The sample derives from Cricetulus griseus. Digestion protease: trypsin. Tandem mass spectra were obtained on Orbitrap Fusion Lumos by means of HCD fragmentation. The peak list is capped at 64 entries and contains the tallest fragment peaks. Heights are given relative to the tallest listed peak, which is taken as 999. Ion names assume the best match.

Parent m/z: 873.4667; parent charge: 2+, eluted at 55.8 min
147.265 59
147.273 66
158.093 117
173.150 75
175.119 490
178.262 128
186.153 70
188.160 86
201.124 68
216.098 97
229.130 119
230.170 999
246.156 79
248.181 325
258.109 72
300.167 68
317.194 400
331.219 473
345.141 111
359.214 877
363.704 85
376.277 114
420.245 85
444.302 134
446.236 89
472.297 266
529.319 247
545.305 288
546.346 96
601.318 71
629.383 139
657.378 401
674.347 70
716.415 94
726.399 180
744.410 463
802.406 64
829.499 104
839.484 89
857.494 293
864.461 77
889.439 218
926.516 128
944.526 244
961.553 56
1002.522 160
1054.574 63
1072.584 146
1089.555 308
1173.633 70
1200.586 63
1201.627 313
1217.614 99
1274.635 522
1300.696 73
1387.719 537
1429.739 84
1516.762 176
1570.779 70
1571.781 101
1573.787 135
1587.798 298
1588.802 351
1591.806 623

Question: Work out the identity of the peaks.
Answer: y1 +R 175.119, y2 +A 246.156, y3 +A 317.194, y4 +E 446.236, y5 +V 545.305, y6 +E 674.347, y7 +Q 802.406, y8 +S 889.439, y9 +L 1002.522, y10 +S 1089.555, y11 +Q 1217.614, y12 +G 1274.635, y13 +L 1387.719, b1 +[TMT6plex]-E 359.214, b2 +L 472.297, b3 +G 529.319, b4 +Q 657.378, b5 +S 744.410, b6 +L 857.494, b7 +S 944.526, b8 +Q 1072.584, b9 +E 1201.627, b10 +V 1300.696, b11 +E 1429.739, y1-NH3 158.093, y2-NH3 229.130, y3-NH3 300.167, y11-NH3 1200.586, b5-H2O 726.399, b6-H2O 839.484, b7-H2O 926.516, b8-H2O 1054.574, a1 331.219, a2 444.302, a4 629.383, a5 716.415, a6 829.499, a9 1173.633, precursor-H2O 2+ 864.461, int(SL) 201.124, int(QS) 216.098, int(QE) 258.109, int(SQE) 345.141, whole tag 230.170

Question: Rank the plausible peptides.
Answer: [TMT6plex]-ELGQSLSQEVEAAR (confidence 99%)

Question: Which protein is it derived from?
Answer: Alanine--tRNA ligase (AARS, A0A8C2LLN4), residues 786 to 799 (not unique: other genes encoding it, 1).